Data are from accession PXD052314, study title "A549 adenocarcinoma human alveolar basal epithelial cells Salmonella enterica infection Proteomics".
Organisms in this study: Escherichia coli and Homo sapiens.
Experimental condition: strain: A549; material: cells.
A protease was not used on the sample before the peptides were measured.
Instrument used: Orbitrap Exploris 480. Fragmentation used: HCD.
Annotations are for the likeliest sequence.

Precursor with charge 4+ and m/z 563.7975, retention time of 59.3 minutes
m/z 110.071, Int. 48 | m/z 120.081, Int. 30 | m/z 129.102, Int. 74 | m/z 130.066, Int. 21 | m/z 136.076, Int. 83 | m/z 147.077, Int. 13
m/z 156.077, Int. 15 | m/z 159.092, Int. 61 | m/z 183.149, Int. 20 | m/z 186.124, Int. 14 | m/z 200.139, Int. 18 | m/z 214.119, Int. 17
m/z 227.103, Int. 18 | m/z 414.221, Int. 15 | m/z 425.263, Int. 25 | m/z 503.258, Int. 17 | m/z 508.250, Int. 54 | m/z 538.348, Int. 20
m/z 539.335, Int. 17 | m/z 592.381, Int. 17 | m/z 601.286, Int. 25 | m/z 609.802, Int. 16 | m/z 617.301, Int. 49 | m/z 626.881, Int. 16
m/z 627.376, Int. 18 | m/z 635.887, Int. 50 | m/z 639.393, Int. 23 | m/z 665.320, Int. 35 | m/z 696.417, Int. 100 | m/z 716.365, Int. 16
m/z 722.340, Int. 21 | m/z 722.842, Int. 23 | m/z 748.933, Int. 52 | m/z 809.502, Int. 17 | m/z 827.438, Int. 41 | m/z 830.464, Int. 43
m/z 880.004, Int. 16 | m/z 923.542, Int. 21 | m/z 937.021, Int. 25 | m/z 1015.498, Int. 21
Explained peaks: {"Imm-H": 110.071, "Imm-F": 120.081, "Imm-W": 159.092, "y3": 425.263, "b9(2+)": 508.250, "y4": 538.348, "b10(2+)": 601.286, "y5": 639.393, "b11(2+)": 665.320, "y6": 696.417, "b12(2+)": 722.340, "b12(2+) iso1": 722.842, "y7": 809.502, "y8": 923.542, "b9": 1015.498}
Possible sequences:
1. HGIRFSSETWQNLGTLHRL: 90%
Monoisotopic mass: 2251.1610 Da | Error: -0.1 ppm | Bonds covered: 8 of 18 | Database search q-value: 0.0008 | Source protein: Putative protein-lysine deacylase ABHD14B (ABHD14B, Q96IU4) | Neutral mass: 2251.161 Da | Residues whose order the peaks leave open: H1-T9, H17-L19